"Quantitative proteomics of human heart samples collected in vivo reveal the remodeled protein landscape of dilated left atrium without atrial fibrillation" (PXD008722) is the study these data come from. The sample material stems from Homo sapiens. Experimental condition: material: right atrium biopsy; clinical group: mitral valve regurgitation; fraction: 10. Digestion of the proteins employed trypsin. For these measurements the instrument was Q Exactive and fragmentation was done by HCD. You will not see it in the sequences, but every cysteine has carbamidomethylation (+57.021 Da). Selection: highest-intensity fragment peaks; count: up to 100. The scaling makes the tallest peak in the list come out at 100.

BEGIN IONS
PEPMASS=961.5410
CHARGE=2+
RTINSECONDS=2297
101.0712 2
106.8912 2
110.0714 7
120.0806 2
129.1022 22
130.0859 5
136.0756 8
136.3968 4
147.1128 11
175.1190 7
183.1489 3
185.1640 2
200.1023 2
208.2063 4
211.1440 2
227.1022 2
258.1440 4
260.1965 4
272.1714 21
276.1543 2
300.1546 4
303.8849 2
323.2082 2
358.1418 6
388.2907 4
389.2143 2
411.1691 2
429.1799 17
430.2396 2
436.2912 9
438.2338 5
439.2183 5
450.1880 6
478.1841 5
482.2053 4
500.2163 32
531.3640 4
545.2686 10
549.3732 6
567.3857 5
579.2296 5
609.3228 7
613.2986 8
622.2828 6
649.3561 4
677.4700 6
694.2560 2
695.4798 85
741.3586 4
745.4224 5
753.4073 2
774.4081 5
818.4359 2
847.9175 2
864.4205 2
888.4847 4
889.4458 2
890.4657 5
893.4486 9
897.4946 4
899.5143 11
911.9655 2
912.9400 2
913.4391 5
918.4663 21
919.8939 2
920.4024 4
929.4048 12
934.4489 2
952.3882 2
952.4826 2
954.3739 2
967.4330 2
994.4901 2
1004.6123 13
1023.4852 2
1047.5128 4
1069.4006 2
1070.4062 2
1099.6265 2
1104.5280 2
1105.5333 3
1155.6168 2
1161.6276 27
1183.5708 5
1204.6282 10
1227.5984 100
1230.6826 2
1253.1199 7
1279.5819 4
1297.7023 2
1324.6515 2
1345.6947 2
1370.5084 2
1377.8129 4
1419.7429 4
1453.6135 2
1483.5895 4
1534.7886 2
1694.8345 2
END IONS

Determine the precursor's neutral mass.
That works out to 1921.067 Da: (m/z − 1.00728) × 2.

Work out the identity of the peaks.
y1	147.1128
y2	260.1965
y3	388.2907
y6	695.4798
y9	1004.6123
y12	1377.8129
b4	430.2396
b5	545.2686
b8	918.4663
b11	1227.5984
b12	1324.6515
b14	1534.7886
b16^2	888.4847
y1-18	129.1022
y1-17	130.0859
a8	890.4657
PPIK internal	436.2912
PPIKL internal	549.3732
imm. Y	136.0756

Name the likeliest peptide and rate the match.
- TTARDPIYPPDPPIKLK (0.99)